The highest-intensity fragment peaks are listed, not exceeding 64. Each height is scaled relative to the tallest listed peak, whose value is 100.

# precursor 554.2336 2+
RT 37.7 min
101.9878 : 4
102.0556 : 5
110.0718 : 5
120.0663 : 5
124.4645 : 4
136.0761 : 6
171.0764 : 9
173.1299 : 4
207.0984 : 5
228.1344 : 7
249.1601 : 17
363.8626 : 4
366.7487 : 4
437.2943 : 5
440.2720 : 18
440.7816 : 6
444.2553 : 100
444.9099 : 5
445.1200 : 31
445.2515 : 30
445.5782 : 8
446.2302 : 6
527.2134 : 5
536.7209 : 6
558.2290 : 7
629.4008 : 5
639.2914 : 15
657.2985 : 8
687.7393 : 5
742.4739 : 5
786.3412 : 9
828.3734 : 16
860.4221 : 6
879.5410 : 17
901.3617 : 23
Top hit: HFDASVEDST, probability 99%
Molecular formula: C46H66N12O20
Monoisotopic mass: 1106.4516 Da
Precursor error: +0.9 ppm
Observed mass: 1106.453 Da
Termini: one end was not made by the enzyme
Assigned peaks: y1-H2O (102.0556); imm. H (110.0718); y1 (120.0663); y2 (207.0984); b5 (558.2290); b6-H2O (639.2914); b6 (657.2985); b7 (786.3412); b8 (901.3617)

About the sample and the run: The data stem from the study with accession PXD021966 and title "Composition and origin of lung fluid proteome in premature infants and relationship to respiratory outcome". The sample was taken from Homo sapiens. Sample details: material: tracheal aspirate; clinical group: intubated premature infant with lung injury. Protease used: trypsin. Fragmentation was carried out by HCD, with Q Exactive as the instrument.